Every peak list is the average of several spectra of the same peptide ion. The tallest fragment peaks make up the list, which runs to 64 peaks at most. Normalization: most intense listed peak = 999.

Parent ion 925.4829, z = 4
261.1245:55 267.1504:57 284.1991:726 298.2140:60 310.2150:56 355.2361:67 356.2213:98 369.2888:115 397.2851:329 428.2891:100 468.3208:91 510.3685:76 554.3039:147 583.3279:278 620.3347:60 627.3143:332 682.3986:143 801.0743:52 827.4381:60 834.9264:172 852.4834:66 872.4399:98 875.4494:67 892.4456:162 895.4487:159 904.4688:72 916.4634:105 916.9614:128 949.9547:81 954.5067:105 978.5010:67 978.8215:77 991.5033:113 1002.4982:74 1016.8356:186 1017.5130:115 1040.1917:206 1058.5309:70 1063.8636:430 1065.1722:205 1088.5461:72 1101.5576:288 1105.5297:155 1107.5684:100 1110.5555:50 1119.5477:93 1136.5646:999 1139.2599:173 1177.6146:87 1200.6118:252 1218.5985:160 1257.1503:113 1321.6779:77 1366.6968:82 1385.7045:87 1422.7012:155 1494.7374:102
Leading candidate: GLILIAANYEQLKPYIDDTMLTDAQRETIFSR
Confidence in the match: 90%
Modified residues: none | Formula: C165H264N42O52S
Ions assigned: 261.12: internal-PY, 284.20: b3, 298.21: internal-LIA, 369.29: a4, 397.29: b4, 510.37: b5, 554.30: y9++, 834.93: y14++, 892.45: y15++, 949.95: y16++, 978.50: y24+++, 978.82: y24+++ 13C, 1040.19: y26+++, 1063.86: y27+++, 1101.56: y28+++, 1136.56: y19++, 1139.26: y29+++, 1200.61: y20++, 1257.15: y21++, 1385.70: y23++

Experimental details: Sample origin: Escherichia coli. Fragmentation | HCD.